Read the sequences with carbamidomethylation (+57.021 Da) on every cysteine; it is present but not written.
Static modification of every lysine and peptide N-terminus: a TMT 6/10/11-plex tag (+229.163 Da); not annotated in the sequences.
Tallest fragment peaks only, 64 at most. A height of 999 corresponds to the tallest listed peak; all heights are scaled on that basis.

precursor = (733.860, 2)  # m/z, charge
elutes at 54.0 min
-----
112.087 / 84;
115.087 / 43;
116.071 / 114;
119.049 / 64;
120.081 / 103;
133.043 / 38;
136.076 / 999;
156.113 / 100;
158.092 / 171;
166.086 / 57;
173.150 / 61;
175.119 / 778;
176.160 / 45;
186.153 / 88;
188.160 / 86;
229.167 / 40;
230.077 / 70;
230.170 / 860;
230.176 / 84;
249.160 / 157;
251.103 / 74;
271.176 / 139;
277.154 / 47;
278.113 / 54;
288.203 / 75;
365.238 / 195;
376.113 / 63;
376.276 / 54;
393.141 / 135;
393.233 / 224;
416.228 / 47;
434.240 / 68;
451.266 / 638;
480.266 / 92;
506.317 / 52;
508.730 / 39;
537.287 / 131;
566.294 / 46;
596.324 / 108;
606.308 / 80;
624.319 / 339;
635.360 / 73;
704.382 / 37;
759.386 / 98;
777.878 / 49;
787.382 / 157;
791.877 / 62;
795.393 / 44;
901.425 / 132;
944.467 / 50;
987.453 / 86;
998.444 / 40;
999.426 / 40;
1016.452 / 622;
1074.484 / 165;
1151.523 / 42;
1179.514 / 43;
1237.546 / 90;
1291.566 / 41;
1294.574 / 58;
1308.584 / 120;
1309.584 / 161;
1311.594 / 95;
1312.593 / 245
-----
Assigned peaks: 175.119 [y1 +R], 288.203 [y2 +L], 451.266 [y3 +Y], 566.294 [y4 +D], 987.453 [y8], 1074.484 [y9 +S], 393.233 [b1 +Y], 480.266 [b2 +S], 537.287 [b3 +G], 624.319 [b4 +S], 787.382 [b5 +Y], 901.425 [b6 +N], 1016.452 [b7 +D], 1179.514 [b8 +Y], 158.092 [y1-17], 271.176 [y2-17], 434.240 [y3-17], 606.308 [b4-18], 998.444 [b7-18], 999.426 [b7-17], 365.238 [a1], 596.324 [a4], 759.386 [a5], 1151.523 [a8], 230.077 [int ND], 249.160 [int YL-28], 251.103 [int SY], 277.154 [int YL], 278.113 [int YN], 393.141 [int YND], 112.087 [Imm-R-17], 136.076 [Imm-Y], 230.170 [tag ion]
Assignment: YSGSYNDYLR
Match confidence: almost certain
Modified residues: only the fixed ones; Elemental formula: C63[13C]4H96N15[15N]O21; Monoisotopic mass: 1465.7040 Da; Matched intensity: 75%; Source protein: RNA-binding protein 14 (RBM14, Q96PK6); Location: 648-657; Order not shown by the fragments: none

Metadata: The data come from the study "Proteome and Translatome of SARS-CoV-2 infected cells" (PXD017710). The sample under study is from Homo sapiens. The sample: run type: fraction series; material: cells; fraction: 2. The peptides come from proteins digested with trypsin. Instrument: Q Exactive HF; fragmentation: HCD.